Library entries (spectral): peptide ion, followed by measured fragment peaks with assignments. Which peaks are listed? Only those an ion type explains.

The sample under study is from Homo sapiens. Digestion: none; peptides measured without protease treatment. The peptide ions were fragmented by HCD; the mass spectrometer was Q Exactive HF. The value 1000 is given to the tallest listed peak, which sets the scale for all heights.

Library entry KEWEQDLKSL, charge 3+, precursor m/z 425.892
1. 101.0714  374 immonium Q
2. 102.0556  266 immonium E
3. 132.1022  1000 y1
4. 159.0922  146 immonium W
5. 201.1237  211 y2-H2O
6. 219.1342  284 y2
7. 240.1346  440 b2-H2O
8. 258.1452  206 b2
9. 329.2187  146 y3-H2O
10. 343.1987  163 y6-H2O^2+
11. 347.2296  635 y3
12. 444.2198  301 b3
13. 460.3131  305 y4
14. 573.2675  249 b4
15. 575.3417  283 y5
16. 686.3729  148 y6-NH3
Est. probability: 99%

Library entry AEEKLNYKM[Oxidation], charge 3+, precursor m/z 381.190
1. 84.0452  366 immonium E-H2O
2. 84.0815  1000 immonium K-NH3
3. 86.0972  966 immonium L/I
4. 102.0556  385 immonium E
5. 136.0761  153 immonium Y
6. 166.0538  348 y1
7. 173.0926  495 a2
8. 201.0876  181 b2
9. 294.1485  149 y2
10. 457.2131  90 y3
11. 462.2371  118 y7-H2O^2+
12. 526.7595  80 y8-H2O^2+
13. 527.2505  86 y8-NH3^2+
14. 571.2548  101 y4
15. 684.3386  138 y5
Est. probability: 99%

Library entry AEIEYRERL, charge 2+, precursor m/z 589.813
1. 84.0451  114 immonium E-H2O
2. 86.0971  751 immonium L/I
3. 102.0557  166 immonium E
4. 112.0874  68 immonium R-NH3
5. 132.1023  115 y1
6. 136.0760  135 immonium Y
7. 173.0925  505 a2
8. 201.0874  657 b2
9. 215.1397  162 internal EI-CO
10. 243.1345  193 internal EI
11. 288.2034  242 y2
12. 314.1711  141 b3
13. 368.7092  700 y5^2+
14. 417.2475  83 y3
15. 433.2304  477 y6^2+
16. 481.2596  140 y7-NH3^2+
17. 489.7727  1000 y7^2+
18. 524.2638  299 b8^2+
19. 554.2950  75 y8^2+
20. 556.3211  136 y4-NH3
21. 580.8080  100 prec-H2O^2+
22. 581.2985  92 prec-NH3^2+
23. 719.3832  374 y5-NH3
24. 762.3756  62 b6
25. 848.4270  531 y6-NH3
26. 891.4202  156 b7
27. 961.5114  390 y7-NH3
Est. probability: 99%